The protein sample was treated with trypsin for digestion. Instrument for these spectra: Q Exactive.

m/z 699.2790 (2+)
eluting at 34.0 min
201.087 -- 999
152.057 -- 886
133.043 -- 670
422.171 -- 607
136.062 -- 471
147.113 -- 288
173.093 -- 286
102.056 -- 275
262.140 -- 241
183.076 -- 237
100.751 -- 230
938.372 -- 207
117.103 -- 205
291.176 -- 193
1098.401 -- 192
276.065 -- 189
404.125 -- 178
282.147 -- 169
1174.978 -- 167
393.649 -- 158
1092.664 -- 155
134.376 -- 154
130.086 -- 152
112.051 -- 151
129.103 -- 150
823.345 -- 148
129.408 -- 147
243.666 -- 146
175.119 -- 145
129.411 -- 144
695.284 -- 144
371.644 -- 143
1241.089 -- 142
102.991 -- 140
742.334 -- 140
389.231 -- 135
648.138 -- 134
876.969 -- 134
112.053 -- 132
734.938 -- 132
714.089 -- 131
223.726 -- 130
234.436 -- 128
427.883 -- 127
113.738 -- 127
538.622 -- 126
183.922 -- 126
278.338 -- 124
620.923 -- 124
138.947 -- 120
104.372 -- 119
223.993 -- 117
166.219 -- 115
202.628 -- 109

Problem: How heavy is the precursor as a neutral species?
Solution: In daltons, 1396.543, from (m/z − 1.00728) × 2.

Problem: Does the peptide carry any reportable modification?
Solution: Yes. Modification(s): carbamidomethylation on C4, carbamidomethylation on C7 and carbamidomethylation on C9.

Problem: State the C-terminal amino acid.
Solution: It is lysine (K).

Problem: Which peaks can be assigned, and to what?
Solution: a1 (102.056) | y1-H2O (129.103) | y1-NH3 (130.086) | imm. C(cam) (133.043) | y1 (147.113) | a2 (173.093) | b2-H2O (183.076) | b2 (201.087) | y2 (262.140) | b3-H2O (282.147) | int. C[Carbamidomethyl]DQ (404.125) | y3 (422.171) | y5 (695.284) | y6 (823.345) | y7 (938.372) | y8 (1098.401)

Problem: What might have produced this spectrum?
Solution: EAVC[Carbamidomethyl]DQC[Carbamidomethyl]IC[Carbamidomethyl]DK
How sure: very high
Next best: -

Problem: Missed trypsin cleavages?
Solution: Count: 0.